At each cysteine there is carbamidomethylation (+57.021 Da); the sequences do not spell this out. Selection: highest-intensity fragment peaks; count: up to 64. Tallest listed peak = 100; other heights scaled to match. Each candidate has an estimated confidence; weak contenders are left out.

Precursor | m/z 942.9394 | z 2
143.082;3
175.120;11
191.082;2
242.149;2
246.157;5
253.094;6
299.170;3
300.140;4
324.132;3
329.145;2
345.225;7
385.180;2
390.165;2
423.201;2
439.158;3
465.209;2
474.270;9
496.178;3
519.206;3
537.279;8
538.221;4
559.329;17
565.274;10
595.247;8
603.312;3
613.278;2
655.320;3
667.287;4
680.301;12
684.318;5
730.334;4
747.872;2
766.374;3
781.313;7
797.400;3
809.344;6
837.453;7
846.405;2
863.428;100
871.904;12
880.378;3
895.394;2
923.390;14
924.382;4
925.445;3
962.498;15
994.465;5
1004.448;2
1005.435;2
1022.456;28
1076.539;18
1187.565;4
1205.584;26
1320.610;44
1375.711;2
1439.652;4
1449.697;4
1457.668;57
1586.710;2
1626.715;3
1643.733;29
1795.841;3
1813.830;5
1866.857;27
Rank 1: AAVGEHDENVPYEEVAR 0.99
Mods: none
Mass error: -0.4 ppm
Explained intensity: 80%
Cleavages seen: 16 of 16
From protein: Phosphoribosylaminoimidazole-succinocarboxamide synthase (purC, A0ABY3Z2Z7)
Position in protein: 156-172
Taxon: Streptomyces rimosus
Measured neutral mass: 1883.864 Da
Assignments: {"863.428": "y7", "1457.668": "y12", "1320.610": "y11", "1643.733": "y14", "1022.456": "b10", "1205.584": "y10", "1076.539": "y9", "962.498": "y8", "923.390": "b9", "871.904": "y15++", "680.301": "b7", "175.120": "y1", "565.274": "b6", "474.270": "y4", "537.279": "a6", "345.225": "y3", "809.344": "b8", "253.094": "HD internal", "994.465": "a10", "1813.830": "y16", "246.157": "y2", "1187.565": "y10-H2O", "1439.652": "y12-H2O", "324.132": "GEH internal", "143.082": "b2", "299.170": "b4", "519.206": "PYEE internal", "496.178": "HDEN internal", "766.374": "y6", "439.158": "GEHD internal", "603.312": "y5", "1795.841": "y16-H2O", "1626.715": "y14-NH3", "846.405": "y7-NH3", "390.165": "PYE internal", "1586.710": "y13", "423.201": "VGEH internal", "895.394": "a9", "1005.435": "b10-NH3", "1004.448": "b10-H2O", "242.149": "b3"}

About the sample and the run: The sample originates from Streptomyces rimosus subsp. rimosus. Experimental condition: material: cells. Proteins were proteolysed with trypsin. The instrument used was Q Exactive HF. Peaks come from MaxQuant's processed lists, in which most multiply charged fragments are given as 1+.